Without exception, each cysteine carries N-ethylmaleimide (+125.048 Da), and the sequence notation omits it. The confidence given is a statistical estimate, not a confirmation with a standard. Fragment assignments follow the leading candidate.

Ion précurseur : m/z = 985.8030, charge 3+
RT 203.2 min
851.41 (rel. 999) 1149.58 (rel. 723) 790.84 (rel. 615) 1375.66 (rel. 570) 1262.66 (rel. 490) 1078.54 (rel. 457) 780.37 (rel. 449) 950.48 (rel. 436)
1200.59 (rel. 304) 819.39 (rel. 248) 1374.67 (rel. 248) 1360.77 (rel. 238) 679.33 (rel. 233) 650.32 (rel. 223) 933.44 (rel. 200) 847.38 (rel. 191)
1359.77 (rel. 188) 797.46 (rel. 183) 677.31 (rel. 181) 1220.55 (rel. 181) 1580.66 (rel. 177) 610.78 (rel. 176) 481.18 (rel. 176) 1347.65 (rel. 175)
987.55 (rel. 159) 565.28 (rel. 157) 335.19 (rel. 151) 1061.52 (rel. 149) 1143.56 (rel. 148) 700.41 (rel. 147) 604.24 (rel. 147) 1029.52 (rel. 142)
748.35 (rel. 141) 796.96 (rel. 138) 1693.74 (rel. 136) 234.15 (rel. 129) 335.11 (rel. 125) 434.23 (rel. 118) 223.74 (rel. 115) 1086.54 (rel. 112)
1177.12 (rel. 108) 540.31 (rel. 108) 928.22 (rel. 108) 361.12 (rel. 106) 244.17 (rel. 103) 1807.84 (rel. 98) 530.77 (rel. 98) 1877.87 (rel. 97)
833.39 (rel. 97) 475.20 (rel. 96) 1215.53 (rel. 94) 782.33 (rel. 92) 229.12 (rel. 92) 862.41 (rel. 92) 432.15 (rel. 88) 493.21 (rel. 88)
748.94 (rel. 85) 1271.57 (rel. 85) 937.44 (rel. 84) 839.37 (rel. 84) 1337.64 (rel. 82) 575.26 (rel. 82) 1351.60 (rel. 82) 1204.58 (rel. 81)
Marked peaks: [(234.15, "y2 +SK"), (335.19, "y3 +T"), (565.28, "y5 +TE"), (679.33, "y6 +N"), (780.37, "y7 +T"), (851.41, "y8 +A"), (950.48, "y9 +V"), (1078.54, "y10 +Q"), (1149.58, "y11 +A"), (1262.66, "y12 +L"), (650.32, "b6"), (862.41, "b8 +PD"), (933.44, "b9 +A"), (575.26, "b11²⁺ +SE"), (1220.55, "b12 +A"), (610.78, "b12²⁺"), (1351.60, "b13 +M"), (1580.66, "b15 +ND"), (790.84, "b15²⁺"), (1693.74, "b16 +I"), (847.38, "b16²⁺"), (1877.87, "b18 +LA"), (833.39, "y8-H2O"), (1061.52, "y10-NH3"), (530.77, "y10-H2O²⁺"), (782.33, "b15-NH3²⁺"), (229.12, "internal DI"), (361.12, "internal MND"), (432.15, "internal AMND")]
Best hit: ILGHNDPDASEAMNDILAQVATNTETSK - 99%
Modifications: none
Elemental formula: C122H199N35O48S
Monoisotopic mass: 2954.3927 Da
Matched intensity: 58%
Source protein: AP-1 complex subunit gamma (AP-1gamma, Q7KVR8)
Organism: Drosophila melanogaster
Precursor neutral mass: 2954.387 Da

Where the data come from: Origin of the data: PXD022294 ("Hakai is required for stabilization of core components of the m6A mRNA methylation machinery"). Species of origin: Drosophila melanogaster. Recorded for this sample: strain: S2R+; material: cells; genotype: control knockdown (lacZ dsRNA). Proteolysis was carried out with trypsin. Mass spectrometer Q Exactive Plus, fragmentation HCD.